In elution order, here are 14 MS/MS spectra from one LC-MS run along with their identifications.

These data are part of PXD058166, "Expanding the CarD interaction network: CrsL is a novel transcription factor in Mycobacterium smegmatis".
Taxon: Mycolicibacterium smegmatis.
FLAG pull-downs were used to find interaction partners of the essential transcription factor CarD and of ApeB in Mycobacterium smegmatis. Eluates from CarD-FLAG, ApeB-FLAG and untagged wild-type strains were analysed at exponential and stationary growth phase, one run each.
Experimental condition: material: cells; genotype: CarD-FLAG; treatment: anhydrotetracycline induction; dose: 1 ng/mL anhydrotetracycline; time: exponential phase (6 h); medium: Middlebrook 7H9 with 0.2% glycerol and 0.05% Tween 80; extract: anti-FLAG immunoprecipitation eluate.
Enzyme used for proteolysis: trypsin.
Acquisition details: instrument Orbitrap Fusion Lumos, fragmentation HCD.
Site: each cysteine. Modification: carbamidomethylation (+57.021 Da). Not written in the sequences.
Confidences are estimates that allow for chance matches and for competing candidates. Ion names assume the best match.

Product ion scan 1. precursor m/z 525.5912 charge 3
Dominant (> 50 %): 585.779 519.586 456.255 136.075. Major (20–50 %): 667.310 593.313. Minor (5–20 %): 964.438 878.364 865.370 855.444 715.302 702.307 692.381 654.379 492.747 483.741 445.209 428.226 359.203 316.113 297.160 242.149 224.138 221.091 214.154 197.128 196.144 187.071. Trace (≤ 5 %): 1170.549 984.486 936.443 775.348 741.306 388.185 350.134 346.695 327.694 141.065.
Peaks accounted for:
y3: 359.203
y4: 456.255
y5: 593.313
y5(2+): 297.160
y6: 692.381
y6(2+): 346.695
y7: 855.444
y7(2+): 428.226
y8: 984.486
y8(2+): 492.747
y10: 1170.549
y10(2+): 585.779
y11(2+): 667.310
b2: 242.149
y8-H2O(2+): 483.741
b2-H2O: 224.138
b3-NH3: 388.185
b4-NH3: 445.209
b6-H2O: 702.307
b7-H2O: 865.370
b8-H2O: 964.438
a2: 214.154
prec-H2O(3+): 519.586
int GE: 187.071
int YG: 221.091
int GEE: 316.113
int YGE: 350.134
immonium Y: 136.075
Leading candidate: QLYGEEYVHPSPR
Confidence in the match: secure
Other contenders: nothing close
Mass error: -0.5 ppm
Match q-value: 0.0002
Measured neutral mass: 1573.752 Da
Order taken from the database: Q1-L2, G4-E5, S11-R13

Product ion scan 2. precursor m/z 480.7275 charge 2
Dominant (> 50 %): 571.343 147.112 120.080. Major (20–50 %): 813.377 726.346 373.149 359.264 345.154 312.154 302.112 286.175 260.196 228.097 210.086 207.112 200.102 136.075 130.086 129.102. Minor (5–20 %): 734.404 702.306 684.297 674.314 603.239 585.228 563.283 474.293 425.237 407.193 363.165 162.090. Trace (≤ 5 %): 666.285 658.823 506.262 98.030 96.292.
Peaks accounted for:
y1: 147.112
y3: 407.193
y4: 506.262
y5: 563.283
y6: 726.346
y7: 813.377
y1-H2O: 129.102
y1-NH3: 130.086
a2: 207.112
immonium F: 120.080
immonium Y: 136.075
Leading candidate: FSYGVMEK
Confidence in the match: secure
Other contenders: nothing close
Mass error: -1.9 ppm
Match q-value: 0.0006
Measured neutral mass: 959.440 Da
Order taken from the database: M6-E7

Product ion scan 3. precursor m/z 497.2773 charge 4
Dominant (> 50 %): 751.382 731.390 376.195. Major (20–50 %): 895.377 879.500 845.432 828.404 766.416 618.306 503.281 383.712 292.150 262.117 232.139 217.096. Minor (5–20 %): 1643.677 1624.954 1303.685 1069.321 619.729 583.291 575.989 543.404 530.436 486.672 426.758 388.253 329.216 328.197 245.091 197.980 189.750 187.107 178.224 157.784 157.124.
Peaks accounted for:
y2: 232.139
y5: 583.291
y5(2+): 292.150
y7: 751.382
y7(2+): 376.195
b7: 766.416
b7(2+): 383.712
b8: 879.500
Leading candidate: LGRVPDQLISGVPAHVDGR
Confidence in the match: probable
Other contenders: nothing close
Mass error: -0.3 ppm
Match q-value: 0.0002
Measured neutral mass: 1985.080 Da
Order taken from the database: L1-Q7, I9-V12, P13-A14, H15-D17, G18-R19

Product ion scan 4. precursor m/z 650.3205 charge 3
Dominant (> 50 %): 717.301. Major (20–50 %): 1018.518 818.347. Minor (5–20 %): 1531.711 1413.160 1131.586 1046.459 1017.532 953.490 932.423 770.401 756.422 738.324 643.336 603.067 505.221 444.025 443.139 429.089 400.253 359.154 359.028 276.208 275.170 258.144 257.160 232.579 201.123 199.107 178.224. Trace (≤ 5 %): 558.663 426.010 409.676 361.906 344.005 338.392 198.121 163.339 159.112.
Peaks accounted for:
y2: 275.170
y4: 505.221
y6: 717.301
y6(2+): 359.154
y7: 818.347
y7(2+): 409.676
y9: 1046.459
b4: 400.253
b7: 643.336
b8: 756.422
b10: 1018.518
y2-H2O: 257.160
y2-NH3: 258.144
y13-NH3(2+): 738.324
int TP: 199.107
int PDDD: 443.139
Leading candidate: LKASGADLFDLTPDDDQK
Confidence in the match: secure
Other contenders: nothing close
Mass error: -1.5 ppm
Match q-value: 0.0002
Measured neutral mass: 1947.940 Da
Order taken from the database: L1-S4, G5-D7, P13-D14, Q17-K18

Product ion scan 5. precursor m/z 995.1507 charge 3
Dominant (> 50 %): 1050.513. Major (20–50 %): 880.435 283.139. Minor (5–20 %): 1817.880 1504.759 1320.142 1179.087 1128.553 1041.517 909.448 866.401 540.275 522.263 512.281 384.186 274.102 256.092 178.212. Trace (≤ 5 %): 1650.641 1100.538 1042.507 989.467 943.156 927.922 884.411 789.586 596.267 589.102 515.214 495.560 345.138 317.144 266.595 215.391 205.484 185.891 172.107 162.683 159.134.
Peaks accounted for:
y13: 1504.759
y16: 1817.880
y16(2+): 909.448
y19(2+): 1050.513
y21(2+): 1128.553
y22(2+): 1179.087
y25(2+): 1320.142
b3: 274.102
b4: 345.138
b10: 884.411
y19-H2O(2+): 1041.517
b3-H2O: 256.092
b10-H2O: 866.401
a4: 317.144
prec-NH3(3+): 989.467
int PGQ: 283.139
int PGQT: 384.186
int PGQTGV: 540.275
int PGQPTD: 596.267
Leading candidate: GTDAPGQTGVPGQPTDAELAEMSREELVK
Confidence in the match: probable
Other contenders: nothing close
Mass error: +2.1 ppm
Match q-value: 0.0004
Measured neutral mass: 2982.430 Da
Order taken from the database: G1-D3, P5-Q7, G9-V10, P11-Q13, P14-D16, A17-K29

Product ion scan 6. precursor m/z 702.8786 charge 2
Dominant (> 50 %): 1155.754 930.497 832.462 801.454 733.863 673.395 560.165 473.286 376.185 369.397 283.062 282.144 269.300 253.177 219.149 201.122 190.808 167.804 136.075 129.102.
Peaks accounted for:
y5: 473.286
y7: 673.395
y8: 801.454
y9: 930.497
b3: 376.185
a2: 201.122
Leading candidate: DIFVEQTVAGVAR
Confidence in the match: probable
Other contenders: nothing close
Mass error: +1.3 ppm
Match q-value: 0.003
Measured neutral mass: 1403.743 Da
Order taken from the database: D1-F3, T7-V8, A9-R13

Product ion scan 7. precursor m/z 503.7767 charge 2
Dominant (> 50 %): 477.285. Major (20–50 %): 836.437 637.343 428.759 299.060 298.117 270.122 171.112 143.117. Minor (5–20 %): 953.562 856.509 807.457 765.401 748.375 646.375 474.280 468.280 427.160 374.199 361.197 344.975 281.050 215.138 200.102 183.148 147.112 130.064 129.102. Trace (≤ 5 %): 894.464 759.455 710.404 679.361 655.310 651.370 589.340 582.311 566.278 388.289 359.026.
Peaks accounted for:
y2: 361.197
y3: 474.280
y4: 637.343
y5: 765.401
y6: 836.437
b2: 171.112
y5-NH3: 748.375
a2: 143.117
Leading candidate: GLAQYLWR
Confidence in the match: secure
Other contenders: nothing close
Mass error: -0.7 ppm
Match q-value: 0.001
Measured neutral mass: 1005.539 Da
Order taken from the database: G1-L2, W7-R8
Probably co-isolated: EWELPPIEELKK [z=3] - y1 147.112, y3 388.289, y5 646.375, b5 655.310, y6 759.455, y7 856.509, y8 953.562

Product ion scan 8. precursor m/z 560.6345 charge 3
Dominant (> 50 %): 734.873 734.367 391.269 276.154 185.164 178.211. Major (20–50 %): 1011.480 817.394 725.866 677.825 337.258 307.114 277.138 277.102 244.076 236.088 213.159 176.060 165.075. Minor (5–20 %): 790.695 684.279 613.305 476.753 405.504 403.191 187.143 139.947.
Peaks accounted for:
y7: 817.394
y9: 1011.480
y11(2+): 613.305
y12(2+): 677.825
y13(2+): 734.367
b2: 213.159
a2: 185.164
y13(2+) M+1: 734.873
Leading candidate: VILETLGHGGAYFFR
Confidence in the match: probable
Other contenders: nothing close
Mass error: -0.9 ppm
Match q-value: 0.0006
Measured neutral mass: 1678.882 Da
Order taken from the database: V1-I2, T5-L6, G7-H8, G9-R15

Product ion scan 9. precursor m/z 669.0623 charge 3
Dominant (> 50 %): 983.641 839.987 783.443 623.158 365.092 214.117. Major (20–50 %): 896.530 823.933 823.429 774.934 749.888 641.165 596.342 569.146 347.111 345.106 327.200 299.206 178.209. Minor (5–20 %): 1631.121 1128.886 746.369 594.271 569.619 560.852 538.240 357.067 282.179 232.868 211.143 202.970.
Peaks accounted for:
y9: 983.641
y10(2+): 560.852
y15(2+): 783.443
y16(2+): 839.987
y17(2+): 896.530
b3: 214.117
b4: 327.200
y15-NH3(2+): 774.934
a4: 299.206
Leading candidate: AAALLGTEASHPLLLSTLVK
Confidence in the match: probable
Other contenders: nothing close
Mass error: +1.6 ppm
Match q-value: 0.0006
Measured neutral mass: 2004.165 Da
Order taken from the database: G6-S10, P12-K20

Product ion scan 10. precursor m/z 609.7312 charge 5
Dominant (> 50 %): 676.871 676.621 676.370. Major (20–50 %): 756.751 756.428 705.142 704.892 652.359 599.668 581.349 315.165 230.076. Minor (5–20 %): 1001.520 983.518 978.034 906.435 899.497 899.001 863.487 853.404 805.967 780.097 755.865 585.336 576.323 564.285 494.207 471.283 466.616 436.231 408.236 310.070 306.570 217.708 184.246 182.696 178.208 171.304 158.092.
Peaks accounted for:
y10(2+): 471.283
y12(2+): 585.336
y15(2+): 756.428
y16(2+): 805.967
y17(2+): 863.487
y18(2+): 899.001
y18(3+): 599.668
y20(2+): 978.034
y20(3+): 652.359
y25(3+): 780.097
b3: 230.076
b11: 906.435
y1-NH3: 158.092
b12-H2O: 1001.520
y18(2+) M+1: 899.497
Leading candidate: GGDLGGLHAGALASAADVDKVIDGAVAAVAARR
Confidence in the match: probable
Other contenders: nothing close
Mass error: +1.1 ppm
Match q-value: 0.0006
Measured neutral mass: 3043.620 Da
Order taken from the database: G1-D3, L4-H8, A9-A11, L12-A13, S14-A15, D19-V21, I22-D23, G24-R33

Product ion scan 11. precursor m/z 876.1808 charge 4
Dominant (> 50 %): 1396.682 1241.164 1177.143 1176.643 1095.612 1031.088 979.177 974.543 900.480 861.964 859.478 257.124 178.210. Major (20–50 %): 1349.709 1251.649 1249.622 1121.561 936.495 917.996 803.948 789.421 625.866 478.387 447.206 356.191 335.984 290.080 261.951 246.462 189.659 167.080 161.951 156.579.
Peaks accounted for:
y13(2+): 803.948
y15(2+): 917.996
y16(2+): 974.543
y17(2+): 1031.088
y19(2+): 1176.643
y20(2+): 1241.164
b2: 290.080
y19(2+) M+1: 1177.143
Leading candidate: CEMEQQSQEYQILLDVKTRLEQEIATYR
Confidence in the match: probable
Other contenders: nothing close
Mass error: +0.7 ppm
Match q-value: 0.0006
Measured neutral mass: 3500.694 Da
Order taken from the database: C1-E2, M3-Q8, Y10-Q11, L14-D15, V16-R28
Probably co-isolated: GGAAVFQMMGLCQILR [z=2] - b4 257.124, b5 356.191, y7 859.478, y9 1121.561, y10 1249.622, y11 1396.682

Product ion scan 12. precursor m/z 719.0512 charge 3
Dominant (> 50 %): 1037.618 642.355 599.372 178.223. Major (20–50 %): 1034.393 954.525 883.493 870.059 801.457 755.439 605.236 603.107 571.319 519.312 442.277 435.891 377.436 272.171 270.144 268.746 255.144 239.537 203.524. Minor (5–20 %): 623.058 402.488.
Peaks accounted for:
y2: 272.171
y4: 442.277
y5: 571.319
y6: 642.355
y7: 755.439
y8: 883.493
y9: 954.525
y2-NH3: 255.144
Leading candidate: TTALQNSIEATAAQIAEGLPR
Confidence in the match: probable
Other contenders: nothing close
Mass error: +1.7 ppm
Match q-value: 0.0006
Measured neutral mass: 2154.132 Da
Order taken from the database: T1-A12, G18-L19, P20-R21

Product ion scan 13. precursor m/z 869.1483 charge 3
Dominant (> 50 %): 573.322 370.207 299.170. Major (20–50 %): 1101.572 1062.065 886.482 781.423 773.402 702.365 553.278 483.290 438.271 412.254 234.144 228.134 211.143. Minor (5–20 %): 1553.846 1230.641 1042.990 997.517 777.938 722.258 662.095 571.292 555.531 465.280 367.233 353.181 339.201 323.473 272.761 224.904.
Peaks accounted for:
y2: 234.144
y5: 573.322
y6: 702.365
y7: 773.402
y8: 886.482
y10: 1101.572
y20(2+): 1062.065
b2: 228.134
b3: 299.170
b4: 412.254
b5: 483.290
y9-NH3: 997.517
b5-H2O: 465.280
int PL: 211.143
int LAPG: 339.201
int NALA: 370.207
int PGAIMT: 571.292
Leading candidate: LNALAPGAIMTPLLQSQLAEPLESK
Confidence in the match: probable
Other contenders: nothing close
Mass error: +1.3 ppm
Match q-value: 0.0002
Measured neutral mass: 2604.423 Da
Order taken from the database: L1-N2, P6-Q15, S16-Q17, P21-E23, S24-K25

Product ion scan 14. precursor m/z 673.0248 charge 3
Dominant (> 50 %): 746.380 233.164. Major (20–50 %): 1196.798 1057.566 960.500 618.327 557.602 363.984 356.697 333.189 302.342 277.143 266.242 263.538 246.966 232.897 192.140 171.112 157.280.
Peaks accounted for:
y2: 333.189
y5: 618.327
y7: 746.380
b9: 960.500
b10: 1057.566
a2: 233.164
int LG: 171.112
Leading candidate: LFGELLDTAPTLGAGLDWK
Confidence in the match: probable
Other contenders: nothing close
Mass error: -2.1 ppm
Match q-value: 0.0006
Measured neutral mass: 2016.053 Da
Order taken from the database: L1-A9, T11-L12, G13-A14, G15-D17, W18-K19